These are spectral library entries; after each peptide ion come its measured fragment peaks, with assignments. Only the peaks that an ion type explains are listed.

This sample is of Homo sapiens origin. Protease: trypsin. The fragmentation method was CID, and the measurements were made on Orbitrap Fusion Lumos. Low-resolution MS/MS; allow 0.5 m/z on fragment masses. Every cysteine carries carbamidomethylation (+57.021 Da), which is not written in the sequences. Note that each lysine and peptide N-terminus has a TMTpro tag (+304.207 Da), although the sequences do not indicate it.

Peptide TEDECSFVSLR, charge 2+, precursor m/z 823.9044
406.28  0.05 <b1>;
535.28  0.07 <b2>;
650.34  0.41 <b3>;
651.49  0.07 <b3 isotope>;
708.37  0.07 <y6>;
815.09  1.00 <parent-H2O++>;
868.38  0.09 <y7>;
939.38  0.09 <b5>;
997.40  0.71 <y8>;
998.51  0.09 <y8 isotope>;
1008.47  0.07 <b6-H2O>;
1026.54  0.08 <b6>;
1112.59  0.16 <y9>;
1113.49  0.05 <y9 isotope>;
1173.46  0.08 <b7>;
1241.51  0.06 <y10>;
1272.64  0.17 <b8>
Estimated probability: 0.99

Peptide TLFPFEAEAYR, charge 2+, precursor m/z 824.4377
406.34  0.25 <b1>;
409.37  0.27 <y3>;
519.37  0.36 <b2>;
520.24  0.12 <b2 isotope>;
609.27  0.46 <y5>;
638.48  0.15 <a3>;
666.49  0.86 <b3>;
815.51  0.64 <parent-H2O++>;
982.37  1.00 <y8>;
983.38  0.16 <y8 isotope>;
1039.54  0.38 <b6>;
1040.53  0.08 <b6 isotope>;
1129.58  0.49 <y9>;
1130.40  0.10 <y9 isotope>;
1239.90  0.26 <b8>;
1242.77  0.41 <y10>
Estimated probability: 0.99